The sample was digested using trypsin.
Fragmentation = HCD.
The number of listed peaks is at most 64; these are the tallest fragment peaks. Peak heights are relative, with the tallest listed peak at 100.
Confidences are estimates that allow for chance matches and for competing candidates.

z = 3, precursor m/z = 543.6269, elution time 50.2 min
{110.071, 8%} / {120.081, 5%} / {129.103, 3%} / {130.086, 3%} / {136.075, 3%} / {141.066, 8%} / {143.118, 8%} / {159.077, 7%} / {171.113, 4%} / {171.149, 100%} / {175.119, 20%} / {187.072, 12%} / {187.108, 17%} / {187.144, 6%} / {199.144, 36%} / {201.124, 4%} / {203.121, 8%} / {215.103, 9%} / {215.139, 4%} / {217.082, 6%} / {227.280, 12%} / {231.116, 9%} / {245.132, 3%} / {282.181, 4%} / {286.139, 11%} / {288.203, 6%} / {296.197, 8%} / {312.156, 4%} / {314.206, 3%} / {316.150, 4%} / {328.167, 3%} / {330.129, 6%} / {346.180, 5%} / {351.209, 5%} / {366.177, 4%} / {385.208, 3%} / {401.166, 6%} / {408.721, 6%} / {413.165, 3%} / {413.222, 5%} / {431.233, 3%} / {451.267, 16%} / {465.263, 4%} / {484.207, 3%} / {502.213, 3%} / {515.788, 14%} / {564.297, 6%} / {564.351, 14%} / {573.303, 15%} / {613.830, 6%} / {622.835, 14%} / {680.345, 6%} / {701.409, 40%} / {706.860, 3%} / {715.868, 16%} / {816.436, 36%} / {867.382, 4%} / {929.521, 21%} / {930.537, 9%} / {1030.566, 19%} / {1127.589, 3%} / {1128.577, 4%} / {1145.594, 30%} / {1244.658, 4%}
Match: VVADVDTLDHLYLR, almost certain
Formula: C73H117N19O23
Calculated mass: 1627.8570 Da
Precursor error: +1.2 ppm
Bonds covered: 12 of 13
Peak identities: y1 175.119, y2 288.203, y3 451.267, y4 564.351, y5 701.409, y5^2+ 351.209, y6 816.436, y6^2+ 408.721, y7 929.521, y7^2+ 465.263, y8 1030.566, y8^2+ 515.788, y9 1145.594, y9^2+ 573.303, y10 1244.658, y10^2+ 622.835, y11^2+ 680.345, y12^2+ 715.868, b2 199.144, b4 385.208, y9-18 1127.589, y9-17 1128.577, y9-18^2+ 564.297, y10-18^2+ 613.830, y12-18^2+ 706.860, a2 171.149, int. VA-28 143.118, int. AD-28 159.077, int. VA 171.113, int. AD 187.072, int. DV-28 187.108, int. TL-28 187.144, int. DV 215.103, int. TL 215.139, int. DT 217.082, int. VAD 286.139, int. VDT 316.150, int. DVD 330.129, int. LDH 366.177, int. ADVD 401.166, immonium H 110.071, immonium Y 136.075